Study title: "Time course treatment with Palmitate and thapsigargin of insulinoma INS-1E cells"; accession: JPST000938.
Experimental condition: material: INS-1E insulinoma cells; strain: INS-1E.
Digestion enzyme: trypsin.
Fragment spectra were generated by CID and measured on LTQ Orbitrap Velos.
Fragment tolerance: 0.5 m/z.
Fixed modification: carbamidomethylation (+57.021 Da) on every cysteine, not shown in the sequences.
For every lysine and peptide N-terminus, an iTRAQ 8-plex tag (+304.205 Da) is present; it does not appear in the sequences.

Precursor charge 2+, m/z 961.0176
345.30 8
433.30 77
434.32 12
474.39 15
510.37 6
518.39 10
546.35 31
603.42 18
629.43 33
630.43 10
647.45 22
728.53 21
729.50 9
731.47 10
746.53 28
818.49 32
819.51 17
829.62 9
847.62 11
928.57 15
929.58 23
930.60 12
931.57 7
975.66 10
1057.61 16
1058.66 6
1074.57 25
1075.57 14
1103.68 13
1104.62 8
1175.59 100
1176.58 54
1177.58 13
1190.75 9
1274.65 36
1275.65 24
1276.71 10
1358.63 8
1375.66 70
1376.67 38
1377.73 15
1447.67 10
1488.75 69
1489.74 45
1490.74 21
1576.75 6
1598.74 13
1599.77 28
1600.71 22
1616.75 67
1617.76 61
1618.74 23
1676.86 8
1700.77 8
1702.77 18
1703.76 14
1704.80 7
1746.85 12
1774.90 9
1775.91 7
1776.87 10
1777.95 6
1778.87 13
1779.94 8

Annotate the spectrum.
345.30,y3 +VAR
474.39,y4 +E
603.42,y5 +E
731.47,y6 +Q
818.49,y7 +S
1074.57,y9 +QQ
1175.59,y10 +T
1274.65,y11 +V
1375.66,y12 +T
1488.75,y13 +L
433.30,b1 +Q
546.35,b2 +L
647.45,b3 +T
746.53,b4 +V
847.62,b5 +T
975.66,b6 +Q
1103.68,b7 +Q
1190.75,b8 +S
1447.67,b10 +QE
1576.75,b11 +E
1746.85,b13 +VA
928.57,y8-H2O
1057.61,y9-NH3
1358.63,y12-NH3
629.43,b3-H2O
728.53,b4-H2O
829.62,b5-H2O
518.39,a2
434.32,b1 iso1
1058.66,y9-NH3 iso1
1075.57,y9 iso1
1104.62,b7 iso1
1176.58,y10 iso1
1275.65,y11 iso1
1376.67,y12 iso1
1489.74,y13 iso1

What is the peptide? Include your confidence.
QLTVTQQSQEEVAR (prob. 99%)

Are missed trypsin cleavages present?
It has none.

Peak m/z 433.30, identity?
You are looking at b1 at m/z 433.30, which corresponds to the first residue (Q), charge 1+.